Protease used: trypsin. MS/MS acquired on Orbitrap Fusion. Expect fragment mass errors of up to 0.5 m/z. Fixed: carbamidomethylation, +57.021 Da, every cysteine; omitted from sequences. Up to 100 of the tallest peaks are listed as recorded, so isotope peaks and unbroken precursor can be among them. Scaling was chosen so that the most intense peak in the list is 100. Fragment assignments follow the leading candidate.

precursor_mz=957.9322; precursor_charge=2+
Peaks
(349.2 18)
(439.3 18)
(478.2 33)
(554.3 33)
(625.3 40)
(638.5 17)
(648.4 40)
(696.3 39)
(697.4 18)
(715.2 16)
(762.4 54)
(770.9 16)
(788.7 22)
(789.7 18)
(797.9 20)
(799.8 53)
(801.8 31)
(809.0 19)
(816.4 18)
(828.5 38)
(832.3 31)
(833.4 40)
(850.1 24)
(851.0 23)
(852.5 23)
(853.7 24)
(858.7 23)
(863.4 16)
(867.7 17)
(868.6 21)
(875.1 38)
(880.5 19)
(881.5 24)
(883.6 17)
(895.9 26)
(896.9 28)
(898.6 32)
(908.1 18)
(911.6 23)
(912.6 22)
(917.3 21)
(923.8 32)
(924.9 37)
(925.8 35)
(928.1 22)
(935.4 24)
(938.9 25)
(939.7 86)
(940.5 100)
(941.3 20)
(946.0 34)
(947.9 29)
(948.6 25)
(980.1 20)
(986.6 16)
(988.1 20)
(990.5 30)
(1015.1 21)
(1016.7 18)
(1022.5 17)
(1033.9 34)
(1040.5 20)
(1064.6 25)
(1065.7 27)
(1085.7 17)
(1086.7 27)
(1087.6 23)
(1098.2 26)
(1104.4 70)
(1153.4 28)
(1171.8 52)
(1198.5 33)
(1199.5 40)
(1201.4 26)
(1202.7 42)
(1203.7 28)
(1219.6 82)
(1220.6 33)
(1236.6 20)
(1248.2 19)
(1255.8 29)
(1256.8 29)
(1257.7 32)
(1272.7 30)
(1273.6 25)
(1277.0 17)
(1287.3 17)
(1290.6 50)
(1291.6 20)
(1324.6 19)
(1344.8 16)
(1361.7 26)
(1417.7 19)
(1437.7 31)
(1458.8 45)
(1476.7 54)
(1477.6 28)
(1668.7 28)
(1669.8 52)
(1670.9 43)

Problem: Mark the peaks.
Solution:
- y11, 1219.6
- y10, 1104.4
- y7, 762.4
- y14, 1476.7
- y12, 1290.6
- b6, 625.3
- y6, 648.4
- b7, 696.3
- y11+i, 1220.6
- b5, 554.3
- y4, 478.2
- b14, 1437.7
- y9, 990.5
- b11, 1153.4
- y14+i, 1477.6
- y13, 1361.7
- y15²⁺, 788.7
- b10, 1040.5
- y12+i, 1291.6
- b13, 1324.6
- b4, 439.3
- y3, 349.2
- b7+i, 697.4

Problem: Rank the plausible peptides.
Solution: (pyro)-QDLVDAADNDLNGLEDSK
Probability correct: 99%

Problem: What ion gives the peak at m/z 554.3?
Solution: Identity of m/z 554.3: b5 - the first 5 residues (QDLVD), charge 1+.

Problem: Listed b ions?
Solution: b4, b5, b6, b7, b10, b11, b13 and b14.

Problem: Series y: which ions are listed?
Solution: y3, y4, y6, y7, y9, y10, y11, y12, y13, y14 and y15.

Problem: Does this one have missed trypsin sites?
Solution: There are none.